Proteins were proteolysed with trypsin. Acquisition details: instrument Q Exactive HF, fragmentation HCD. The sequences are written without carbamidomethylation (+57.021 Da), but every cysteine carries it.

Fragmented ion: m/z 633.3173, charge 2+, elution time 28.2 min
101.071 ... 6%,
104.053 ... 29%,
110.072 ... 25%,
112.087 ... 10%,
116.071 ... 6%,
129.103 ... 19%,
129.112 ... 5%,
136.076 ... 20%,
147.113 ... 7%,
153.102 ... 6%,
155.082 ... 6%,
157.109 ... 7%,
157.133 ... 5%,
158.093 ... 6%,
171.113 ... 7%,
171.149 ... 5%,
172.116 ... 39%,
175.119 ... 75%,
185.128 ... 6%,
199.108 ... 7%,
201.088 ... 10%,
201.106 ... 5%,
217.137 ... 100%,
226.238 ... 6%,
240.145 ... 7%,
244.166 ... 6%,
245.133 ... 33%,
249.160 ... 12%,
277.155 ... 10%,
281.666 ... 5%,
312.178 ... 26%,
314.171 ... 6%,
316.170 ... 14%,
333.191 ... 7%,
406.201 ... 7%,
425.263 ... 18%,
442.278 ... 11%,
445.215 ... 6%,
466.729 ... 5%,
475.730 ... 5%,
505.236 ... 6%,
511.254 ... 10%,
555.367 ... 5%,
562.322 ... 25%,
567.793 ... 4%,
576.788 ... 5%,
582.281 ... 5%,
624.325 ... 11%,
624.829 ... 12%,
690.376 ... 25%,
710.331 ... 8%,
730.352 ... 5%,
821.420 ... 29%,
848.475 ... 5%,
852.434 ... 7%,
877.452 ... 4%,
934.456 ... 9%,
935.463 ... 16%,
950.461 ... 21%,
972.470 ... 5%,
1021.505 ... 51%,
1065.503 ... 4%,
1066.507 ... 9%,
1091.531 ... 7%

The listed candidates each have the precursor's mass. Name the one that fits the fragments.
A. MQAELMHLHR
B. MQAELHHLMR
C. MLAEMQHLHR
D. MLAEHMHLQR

Best fit: C
Tally of matched b and y ions: 6 for A, 4 for B, 14 for C and 12 for D.

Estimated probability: 0.99
Labelled peaks: 175.119 (y1); 312.178 (y2); 425.263 (y3); 562.322 (y4); 690.376 (y5); 821.420 (y6); 950.461 (y7); 475.730 (y7++); 1021.505 (y8); 511.254 (y8++); 567.793 (y9++); 245.133 (b2); 316.170 (b3); 445.215 (b4); 157.109 (y1-H2O); 158.093 (y1-NH3); 466.729 (y7-H2O++); 217.137 (a2); 157.133 (int(LA-CO)); 185.128 (int(LA)); 201.088 (int(AE)); 314.171 (int(LAE)); 101.071 (imm(Q)); 104.053 (imm(M)); 110.072 (imm(H)); 112.087 (imm(R-NH3)); 129.112 (imm(R))